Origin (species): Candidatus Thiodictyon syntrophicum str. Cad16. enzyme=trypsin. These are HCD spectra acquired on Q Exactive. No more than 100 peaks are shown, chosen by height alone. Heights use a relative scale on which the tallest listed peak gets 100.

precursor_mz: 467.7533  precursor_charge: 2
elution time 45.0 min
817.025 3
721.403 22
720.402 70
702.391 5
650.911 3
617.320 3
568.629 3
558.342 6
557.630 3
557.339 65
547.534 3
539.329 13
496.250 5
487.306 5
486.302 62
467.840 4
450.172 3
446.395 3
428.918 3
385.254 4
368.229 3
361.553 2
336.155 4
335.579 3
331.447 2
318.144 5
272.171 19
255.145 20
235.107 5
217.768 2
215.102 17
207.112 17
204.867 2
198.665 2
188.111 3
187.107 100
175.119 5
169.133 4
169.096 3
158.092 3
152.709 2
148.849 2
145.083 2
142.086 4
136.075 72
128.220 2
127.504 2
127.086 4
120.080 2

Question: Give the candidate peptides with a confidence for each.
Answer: DVYATIPR
Probability: 99%

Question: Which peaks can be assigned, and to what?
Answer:
187.107 → a2
136.075 → immonium Y
720.402 → y6
557.339 → y5
486.302 → y4
721.403 → y6 13C
255.145 → y2-17
272.171 → y2
215.102 → b2
207.112 → internal YA-28
539.329 → y5-18
558.342 → y5 13C
235.107 → internal YA
487.306 → y4 13C
702.391 → y6-18
318.144 → internal YAT-18
175.119 → y1
385.254 → y3
336.155 → internal YAT
188.111 → a2 13C
368.229 → y3-17
158.092 → y1-17

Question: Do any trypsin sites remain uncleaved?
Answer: Zero missed sites.